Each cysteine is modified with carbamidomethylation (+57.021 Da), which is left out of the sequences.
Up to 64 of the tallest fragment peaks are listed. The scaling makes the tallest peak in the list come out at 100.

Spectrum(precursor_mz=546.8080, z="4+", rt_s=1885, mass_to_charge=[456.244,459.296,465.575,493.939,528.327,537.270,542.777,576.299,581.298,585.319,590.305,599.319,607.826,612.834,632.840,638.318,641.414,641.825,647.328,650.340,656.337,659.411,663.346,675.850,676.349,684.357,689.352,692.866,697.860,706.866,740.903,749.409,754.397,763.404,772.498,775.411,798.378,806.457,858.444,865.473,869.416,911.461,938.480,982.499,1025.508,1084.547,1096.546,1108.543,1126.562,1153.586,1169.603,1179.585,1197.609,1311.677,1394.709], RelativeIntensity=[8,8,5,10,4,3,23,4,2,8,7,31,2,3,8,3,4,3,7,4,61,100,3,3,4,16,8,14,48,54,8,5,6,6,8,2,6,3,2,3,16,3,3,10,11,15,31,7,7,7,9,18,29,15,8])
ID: SKASYLRYDLNTIISSKPK (secure)
Modified residues: none
Elemental formula: C98H162N26O30
Calculated mass: 2183.1950 Da
Error: +3.6 ppm
Share of listed intensity explained: 58%
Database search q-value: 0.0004
Precursor neutral mass: 2183.203 Da
Residues the ladder does not order: S1-Y5, L6-R7, Y8-D9, I14-S15, S16-K19
Assignments:
ion	m/z
y4	459.30
y6	659.41
y7	772.50
b5	537.27
b7	806.46
b9	1084.55
b9^2	542.78
b10^2	599.32
b11	1311.68
b11^2	656.34
b12^2	706.87
b13^2	763.40
b10-18^2	590.31
b11-18^2	647.33
b12-18	1394.71
b12-18^2	697.86
b13-18^2	754.40

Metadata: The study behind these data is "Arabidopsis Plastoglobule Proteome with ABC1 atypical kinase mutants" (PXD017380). Organism(s): Arabidopsis thaliana. Sample details: strain: Col-0; time: 2.5 weeks growth; medium: soil, 16 hour photoperiod. The digesting enzyme was trypsin. What were the spectra measured on? Q Exactive.